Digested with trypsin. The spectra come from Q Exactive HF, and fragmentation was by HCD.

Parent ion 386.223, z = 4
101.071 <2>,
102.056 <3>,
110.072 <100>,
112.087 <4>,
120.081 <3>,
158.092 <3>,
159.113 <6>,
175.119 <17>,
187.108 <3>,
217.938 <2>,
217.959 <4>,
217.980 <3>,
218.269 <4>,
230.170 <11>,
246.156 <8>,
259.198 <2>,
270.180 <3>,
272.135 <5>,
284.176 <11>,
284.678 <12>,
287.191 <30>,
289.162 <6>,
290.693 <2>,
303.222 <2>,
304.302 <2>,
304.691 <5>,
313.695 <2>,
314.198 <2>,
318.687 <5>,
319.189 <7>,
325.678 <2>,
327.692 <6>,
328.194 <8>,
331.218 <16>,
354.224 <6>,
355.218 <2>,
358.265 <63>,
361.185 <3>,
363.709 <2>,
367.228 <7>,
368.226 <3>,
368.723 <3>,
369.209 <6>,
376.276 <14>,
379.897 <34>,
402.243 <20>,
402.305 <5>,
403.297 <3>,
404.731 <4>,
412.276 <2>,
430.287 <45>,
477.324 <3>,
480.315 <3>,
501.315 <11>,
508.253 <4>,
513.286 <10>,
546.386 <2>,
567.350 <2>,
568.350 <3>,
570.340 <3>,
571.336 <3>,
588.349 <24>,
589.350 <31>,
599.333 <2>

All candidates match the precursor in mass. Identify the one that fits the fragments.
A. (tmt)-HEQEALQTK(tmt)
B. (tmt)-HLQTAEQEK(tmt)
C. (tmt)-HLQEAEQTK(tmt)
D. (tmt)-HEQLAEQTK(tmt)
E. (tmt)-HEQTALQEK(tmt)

C fits best. Tally of matched b and y ions: 3 for A, 5 for B, 7 for C, 5 for D and 2 for E.

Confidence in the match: very strong
Interpreted peaks:
- 376.276: y(1)
- 477.324: y(2)
- 367.228: b(1)
- 480.315: b(2)
- 304.691: b(3)^2
- 369.209: b(4)^2
- 404.731: b(5)^2
- 358.265: y(1)-H2O
- 588.349: y(3)-NH3
- 101.071: immonium Q
- 102.056: immonium E
- 110.072: immonium H
- 230.170: whole tag